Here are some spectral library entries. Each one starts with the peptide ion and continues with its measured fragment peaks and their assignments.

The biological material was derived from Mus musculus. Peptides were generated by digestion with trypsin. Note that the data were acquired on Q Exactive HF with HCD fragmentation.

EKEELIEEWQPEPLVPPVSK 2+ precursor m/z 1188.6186
126.055 Th / 1
129.102 Th / 5 "y1-H2O"
138.055 Th / 5
168.065 Th / 3
175.119 Th / 3
204.086 Th / 3
211.144 Th / 2 "internal PL"
227.102 Th / 3 "internal PE"
234.145 Th / 4 "y2"
240.133 Th / 4 "b2-H2O"
258.144 Th / 4 "b2"
259.090 Th / 3 "internal EE"
294.179 Th / 6 "internal VPP"
304.975 Th / 1
310.211 Th / 2 "internal PLV"
369.177 Th / 3 "b3-H2O"
372.176 Th / 3 "internal EEL"
381.212 Th / 4 "internal PPVS"
399.223 Th / 9
430.264 Th / 8 "y4"
437.238 Th / 2 "internal PEPL"
509.307 Th / 6 "y5-H2O"
527.317 Th / 100 "y5"
536.306 Th / 4 "internal PEPLV"
611.298 Th / 4 "b5-H2O"
626.386 Th / 4 "y6"
724.382 Th / 3 "b6-H2O"
742.395 Th / 3 "b6"
836.528 Th / 6 "y8"
871.439 Th / 3 "b7"
1000.478 Th / 4 "b8"
1032.573 Th / 3
1062.614 Th / 8 "y10"
1173.646 Th / 3 "y11-NH3"
1296.609 Th / 2 "b10-H2O"
1314.616 Th / 7 "b10"
1660.865 Th / 4
1832.860 Th / 2
1849.918 Th / 5 "b15"
1850.894 Th / 4
Match confidence: 99%

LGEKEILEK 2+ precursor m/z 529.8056
120.081 Th / 18
129.066 Th / 10
129.102 Th / 100 "y1-H2O"
130.086 Th / 50 "y1-NH3"
136.075 Th / 65
147.112 Th / 55 "y1"
157.133 Th / 35
158.092 Th / 14
159.077 Th / 19
171.112 Th / 19 "b2"
175.118 Th / 68
185.128 Th / 31
187.107 Th / 25
197.128 Th / 12
201.123 Th / 20
215.102 Th / 10
215.139 Th / 15
232.111 Th / 15
240.134 Th / 16
244.165 Th / 16
254.151 Th / 10
255.145 Th / 17
258.144 Th / 28 "y2-H2O"
272.171 Th / 61
276.154 Th / 11 "y2"
389.238 Th / 10 "y3"
399.211 Th / 11
446.271 Th / 23
473.265 Th / 14 "y8++"
512.244 Th / 12
557.292 Th / 15 "b5"
561.302 Th / 19
670.379 Th / 13 "b6"
701.358 Th / 20
717.385 Th / 31
736.332 Th / 23
788.430 Th / 12
875.455 Th / 41
945.527 Th / 15 "y8"
946.502 Th / 17
Match confidence: 99%

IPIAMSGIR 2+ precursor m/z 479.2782
120.081 Th / 22
129.102 Th / 11
130.065 Th / 8
130.087 Th / 7
136.075 Th / 7
145.060 Th / 6 "internal SG"
147.112 Th / 7
158.092 Th / 8 "y1-NH3"
159.091 Th / 6
173.128 Th / 20
175.118 Th / 36 "y1"
182.129 Th / 6
183.148 Th / 84 "a2"
184.071 Th / 7
185.128 Th / 6 "internal IA"
187.144 Th / 4
202.082 Th / 8
211.143 Th / 43 "b2"
223.107 Th / 5
244.165 Th / 4
271.175 Th / 7 "y2-NH3"
282.180 Th / 13 "internal PIA"
288.201 Th / 6 "y2"
301.112 Th / 4
324.226 Th / 4 "b3"
328.125 Th / 9
396.186 Th / 7
414.195 Th / 8
422.738 Th / 18 "y8++"
432.257 Th / 9 "y4"
436.273 Th / 5
481.310 Th / 10
498.338 Th / 100
563.293 Th / 20 "y5"
611.421 Th / 16
634.331 Th / 95 "y6"
698.454 Th / 17
747.414 Th / 43 "y7"
812.495 Th / 7
844.467 Th / 23 "y8"
Match confidence: 99%

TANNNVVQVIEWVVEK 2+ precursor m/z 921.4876
120.080 Th / 67
129.102 Th / 34 "y1-H2O"
136.076 Th / 72
145.097 Th / 18 "a2"
147.112 Th / 72 "y1"
159.091 Th / 31 "imm. W"
173.092 Th / 24 "b2"
183.149 Th / 41
187.602 Th / 19
201.122 Th / 23
211.144 Th / 21
212.067 Th / 19
213.085 Th / 26
226.117 Th / 22
228.135 Th / 32 "internal VQ"
229.092 Th / 71 "internal NN"
243.134 Th / 24 "internal IE"
256.128 Th / 19
258.143 Th / 26 "y2-H2O"
304.956 Th / 39
343.135 Th / 19 "internal NNN"
365.618 Th / 18
375.221 Th / 60 "y3"
397.243 Th / 19
453.171 Th / 24
474.292 Th / 35 "y4"
481.169 Th / 27
492.975 Th / 18
498.194 Th / 71 "b5-NH3"
514.264 Th / 26 "internal EWVV"
515.227 Th / 22 "b5"
580.227 Th / 33
597.259 Th / 39 "b6-NH3"
614.292 Th / 20 "b6"
660.369 Th / 67 "y5"
751.514 Th / 17
902.498 Th / 30 "y7"
1001.562 Th / 27 "y8"
1129.617 Th / 78 "y9"
1228.683 Th / 100 "y10"
Match confidence: 99%

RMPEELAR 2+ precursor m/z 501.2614
120.081 Th / 14
129.102 Th / 52
130.086 Th / 18
133.043 Th / 45
136.076 Th / 15
147.112 Th / 27
154.050 Th / 20
157.108 Th / 13 "y1-H2O"
158.092 Th / 23 "y1-NH3"
171.076 Th / 15
175.119 Th / 100 "y1"
182.128 Th / 35
183.112 Th / 40
183.147 Th / 11
189.087 Th / 31
200.139 Th / 35
210.123 Th / 21
215.138 Th / 13
217.081 Th / 28
228.132 Th / 11
243.127 Th / 32
272.131 Th / 11
289.161 Th / 74
307.665 Th / 12
359.239 Th / 13 "y3"
370.154 Th / 13
394.243 Th / 15
404.185 Th / 13
492.749 Th / 37 "precursor-NH3++"
517.272 Th / 14
614.324 Th / 84
643.286 Th / 26 "b5"
657.368 Th / 15
714.377 Th / 38 "y6"
729.390 Th / 13
756.360 Th / 11
774.354 Th / 44
785.422 Th / 27
799.408 Th / 13
845.425 Th / 18 "y7"
Match confidence: 99%